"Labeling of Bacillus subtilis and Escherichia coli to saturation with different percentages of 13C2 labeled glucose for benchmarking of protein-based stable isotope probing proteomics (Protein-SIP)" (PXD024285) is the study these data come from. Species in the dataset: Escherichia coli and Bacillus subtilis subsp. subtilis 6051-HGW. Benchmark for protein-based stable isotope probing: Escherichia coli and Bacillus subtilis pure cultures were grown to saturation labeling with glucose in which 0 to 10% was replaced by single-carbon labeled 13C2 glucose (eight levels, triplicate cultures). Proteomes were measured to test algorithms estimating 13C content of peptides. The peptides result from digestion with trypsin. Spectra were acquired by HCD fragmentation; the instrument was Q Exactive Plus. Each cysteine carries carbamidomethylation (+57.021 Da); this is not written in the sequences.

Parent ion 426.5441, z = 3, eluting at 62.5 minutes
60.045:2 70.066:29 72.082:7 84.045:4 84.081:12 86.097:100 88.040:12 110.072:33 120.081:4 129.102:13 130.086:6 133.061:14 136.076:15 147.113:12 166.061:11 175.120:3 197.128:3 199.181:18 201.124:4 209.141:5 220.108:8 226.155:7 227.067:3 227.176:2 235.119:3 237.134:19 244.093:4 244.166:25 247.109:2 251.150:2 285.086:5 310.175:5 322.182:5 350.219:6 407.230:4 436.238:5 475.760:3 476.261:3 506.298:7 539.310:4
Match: DQYDLHPVYK - 99%
PTMs: none
Theoretical neutral mass: 1276.6088 Da
Backbone bonds with an ion: 6 of 9
Residues the ladder does not order: D1-Q2, D4-L5, P7-V8
Fragment ions: 147.113 is y1, 310.175 is y2, 506.298 is y4, 322.182 is y5++, 436.238 is y7++, 244.093 is b2, 129.102 is y1-H2O, 130.086 is y1-NH3, 227.067 is b2-NH3, 88.040 is a1, 197.128 is internal-PV, 235.119 is internal-HP, 251.150 is internal-LH, 70.066 is P immonium, 72.082 is V immonium, 84.045 is Q-NH3 immonium, 84.081 is K-NH3 immonium, 86.097 is L/I immonium, 110.072 is H immonium, 136.076 is Y immonium